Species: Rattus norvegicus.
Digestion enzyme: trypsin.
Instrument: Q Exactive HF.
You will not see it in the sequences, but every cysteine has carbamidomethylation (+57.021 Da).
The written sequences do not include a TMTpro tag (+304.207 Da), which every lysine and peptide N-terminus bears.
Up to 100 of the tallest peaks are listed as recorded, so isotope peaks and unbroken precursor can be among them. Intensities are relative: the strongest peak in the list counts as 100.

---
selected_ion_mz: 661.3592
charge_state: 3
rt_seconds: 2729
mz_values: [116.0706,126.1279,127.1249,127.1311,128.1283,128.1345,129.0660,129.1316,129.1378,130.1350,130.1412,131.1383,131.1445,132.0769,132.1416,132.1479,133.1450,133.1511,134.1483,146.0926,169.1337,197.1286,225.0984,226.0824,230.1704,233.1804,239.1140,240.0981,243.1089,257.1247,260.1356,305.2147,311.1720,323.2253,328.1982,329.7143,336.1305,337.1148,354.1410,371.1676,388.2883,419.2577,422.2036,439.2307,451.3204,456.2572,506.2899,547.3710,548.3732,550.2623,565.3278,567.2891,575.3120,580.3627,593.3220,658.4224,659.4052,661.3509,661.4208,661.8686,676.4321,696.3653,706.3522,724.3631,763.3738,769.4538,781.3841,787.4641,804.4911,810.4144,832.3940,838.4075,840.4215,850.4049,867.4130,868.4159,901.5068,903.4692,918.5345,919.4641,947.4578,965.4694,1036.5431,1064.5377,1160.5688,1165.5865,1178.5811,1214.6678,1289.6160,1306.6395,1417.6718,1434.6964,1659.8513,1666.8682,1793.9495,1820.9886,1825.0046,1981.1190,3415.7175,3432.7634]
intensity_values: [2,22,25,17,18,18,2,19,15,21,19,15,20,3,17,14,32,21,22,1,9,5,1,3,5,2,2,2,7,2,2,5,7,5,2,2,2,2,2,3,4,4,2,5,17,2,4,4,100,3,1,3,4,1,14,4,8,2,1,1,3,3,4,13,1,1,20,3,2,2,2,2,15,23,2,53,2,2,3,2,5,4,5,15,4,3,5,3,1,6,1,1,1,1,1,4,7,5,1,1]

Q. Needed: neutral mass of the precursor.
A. M = (m/z − 1.00728) × 3 = 1981.056 Da.

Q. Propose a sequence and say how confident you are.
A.
1. NSSMGSPVNQQPK [99%]

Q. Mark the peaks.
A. 126.13 = reporter ion | 127.12 = reporter ion | 127.13 = reporter ion | 128.13 = reporter ion | 128.13 = reporter ion | 129.13 = reporter ion | 129.14 = reporter ion | 130.14 = reporter ion | 130.14 = reporter ion | 131.14 = reporter ion | 131.14 = reporter ion | 132.14 = reporter ion | 132.15 = reporter ion | 133.15 = reporter ion | 133.15 = reporter ion | 134.15 = reporter ion | 169.13 = int. PV-CO | 197.13 = int. PV | 243.11 = int. NQ | 257.12 = int. QQ | 305.21 = whole tag | 311.17 = int. PVN | 371.17 = int. NQQ | 419.26 = b(1)+ | 439.23 = int. PVNQ | 451.32 = y(1)+ | 506.29 = b(2)+ | 548.37 = y(2)+ | 565.33 = a(3)+ | 567.29 = int. PVNQQ | 575.31 = b(3)-H2O+ | 593.32 = b(3)+ | 658.42 = y(3)-H2O+ | 659.41 = y(3)-NH3+ | 676.43 = y(3)+ | 696.37 = a(4)+ | 706.35 = b(4)-H2O+ | 724.36 = b(4)+ | 763.37 = b(5)-H2O+ | 781.38 = b(5)+ | 787.46 = y(4)-NH3+ | 804.49 = y(4)+ | 840.42 = a(6)+ | 850.40 = b(6)-H2O+ | 868.42 = b(6)+ | 901.51 = y(5)-NH3+ | 918.53 = y(5)+ | 947.46 = b(7)-H2O+ | 965.47 = b(7)+ | 1036.54 = a(8)+ | 1064.54 = b(8)+ | 1160.57 = b(9)-H2O+ | 1178.58 = b(9)+ | 1289.62 = b(10)-NH3+ | 1306.64 = b(10)+ | 1417.67 = b(11)-NH3+ | 1434.70 = b(11)+

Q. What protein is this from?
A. Family with sequence similarity 219, member A (Fam219a, D4AAI7), residues 67 to 79.

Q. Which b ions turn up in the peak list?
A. b1, b2, b3, b4, b5, b6, b7, b8, b9, b10 and b11.